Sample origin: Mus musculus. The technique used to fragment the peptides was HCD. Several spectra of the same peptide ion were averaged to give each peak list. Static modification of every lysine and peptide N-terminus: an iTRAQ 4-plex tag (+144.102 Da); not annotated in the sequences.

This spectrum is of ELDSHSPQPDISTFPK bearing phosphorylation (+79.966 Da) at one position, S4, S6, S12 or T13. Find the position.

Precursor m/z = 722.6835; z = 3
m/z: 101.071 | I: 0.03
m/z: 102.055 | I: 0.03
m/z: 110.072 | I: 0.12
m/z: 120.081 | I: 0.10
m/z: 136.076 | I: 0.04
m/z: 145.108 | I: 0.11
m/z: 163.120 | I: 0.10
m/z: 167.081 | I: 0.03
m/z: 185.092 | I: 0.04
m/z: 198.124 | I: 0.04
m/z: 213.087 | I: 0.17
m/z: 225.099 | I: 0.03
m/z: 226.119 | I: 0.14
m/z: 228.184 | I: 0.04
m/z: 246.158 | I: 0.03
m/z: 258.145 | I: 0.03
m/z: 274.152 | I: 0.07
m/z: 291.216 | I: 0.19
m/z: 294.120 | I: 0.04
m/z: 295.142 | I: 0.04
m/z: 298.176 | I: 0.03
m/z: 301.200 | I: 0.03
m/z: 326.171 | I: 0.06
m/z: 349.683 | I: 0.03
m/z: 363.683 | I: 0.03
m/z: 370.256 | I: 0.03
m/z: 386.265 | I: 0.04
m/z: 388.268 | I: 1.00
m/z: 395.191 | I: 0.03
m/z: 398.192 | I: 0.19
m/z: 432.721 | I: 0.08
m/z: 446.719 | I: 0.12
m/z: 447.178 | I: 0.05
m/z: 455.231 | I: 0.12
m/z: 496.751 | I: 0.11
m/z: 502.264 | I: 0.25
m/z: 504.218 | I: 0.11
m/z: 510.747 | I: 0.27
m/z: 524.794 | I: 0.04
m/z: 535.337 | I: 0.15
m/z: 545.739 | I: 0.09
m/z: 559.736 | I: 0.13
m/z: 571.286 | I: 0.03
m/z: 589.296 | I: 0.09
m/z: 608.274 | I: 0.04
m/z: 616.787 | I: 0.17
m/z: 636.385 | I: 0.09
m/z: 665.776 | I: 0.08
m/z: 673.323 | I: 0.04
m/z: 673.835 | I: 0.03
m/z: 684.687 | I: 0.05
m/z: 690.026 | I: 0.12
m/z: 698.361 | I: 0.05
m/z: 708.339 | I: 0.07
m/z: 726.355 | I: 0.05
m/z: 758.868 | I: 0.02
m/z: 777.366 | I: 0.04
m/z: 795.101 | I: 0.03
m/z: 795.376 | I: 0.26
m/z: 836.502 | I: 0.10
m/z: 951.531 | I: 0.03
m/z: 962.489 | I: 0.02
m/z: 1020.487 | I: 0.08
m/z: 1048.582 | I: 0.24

What is seen for b5++ at 363.683, b4 at 589.296 and b5 at 726.355 fits S6 and does not fit S4. The evidence from b8++ at 559.736, y6 at 836.502 and y8 at 1048.582 fits S6 and not S12. Judged by b8++ at 559.736, y6 at 836.502 and y8 at 1048.582, the fit is to S6 and not to T13. The modification resides on S6; written in full, ELDSHS[+79.9663]PQPDISTFPK.

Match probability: 99%
Ions assigned:
y1 291.216
y2 388.268
y3 535.337
y4 636.385
y6 836.502
y7 951.531
y8 1048.582
y8++ 524.794
b1 274.152
b3 502.264
b4 589.296
b5 726.355
b5++ 363.683
b6++ 447.178
b8++ 559.736
b10++ 665.776
y2-H2O 370.256
b4-H2O 571.286
b5-H2O 708.339
b6-H3PO4 795.376
b6-H3PO4++ 398.192
b7-H3PO4++ 446.719
b8-H3PO4 1020.487
b8-H3PO4++ 510.747
b10-H3PO4++ 616.787
b11-H3PO4++ 673.323
a1 246.158
a5 698.361
prec-H3PO4+++ 690.026
internal PD-CO 185.092
internal PQ-CO 198.124
internal PD 213.087
internal SH 225.099
internal PQ 226.119
internal PDI 326.171
immonium Q 101.071
immonium E 102.055
immonium H 110.072
immonium F 120.081
whole tag 145.108
b11-H3PO4++ M+1 673.835